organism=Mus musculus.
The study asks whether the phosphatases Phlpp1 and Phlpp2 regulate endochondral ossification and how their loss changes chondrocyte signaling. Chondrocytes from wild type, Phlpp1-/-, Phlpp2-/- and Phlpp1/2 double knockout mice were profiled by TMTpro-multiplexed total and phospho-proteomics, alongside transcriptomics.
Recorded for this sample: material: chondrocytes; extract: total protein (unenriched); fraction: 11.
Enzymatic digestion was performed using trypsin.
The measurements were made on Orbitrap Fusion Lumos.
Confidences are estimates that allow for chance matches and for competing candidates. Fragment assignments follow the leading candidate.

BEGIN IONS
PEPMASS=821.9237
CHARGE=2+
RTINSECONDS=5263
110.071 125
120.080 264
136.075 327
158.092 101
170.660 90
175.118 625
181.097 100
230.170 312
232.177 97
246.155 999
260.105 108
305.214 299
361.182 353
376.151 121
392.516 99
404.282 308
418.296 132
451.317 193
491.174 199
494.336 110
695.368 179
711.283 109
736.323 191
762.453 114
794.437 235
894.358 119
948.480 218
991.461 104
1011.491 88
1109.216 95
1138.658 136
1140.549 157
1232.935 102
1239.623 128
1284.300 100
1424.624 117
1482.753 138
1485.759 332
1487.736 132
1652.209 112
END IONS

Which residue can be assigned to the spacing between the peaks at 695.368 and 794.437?
Taking the difference yields 99.069, in agreement with valine (V), residue mass 99.068.

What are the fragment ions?
120.080 (imm(F)); 136.075 (imm(Y)); 158.092 (y1-NH3+); 175.118 (y1+); 246.155 (y2+); 305.214 (tag ion); 361.182 (y3+); 376.151 (PYD internal); 491.174 (PYDD internal); 695.368 (b3+); 736.323 (y6+); 794.437 (b4+); 948.480 (y8+)

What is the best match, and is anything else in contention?
(tmtpro)-FQDVLPYDDAR, probability 0.99

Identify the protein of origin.
Tyrosine-protein phosphatase non-receptor type 21 (Ptpn21, Q62136), residues 929 to 939.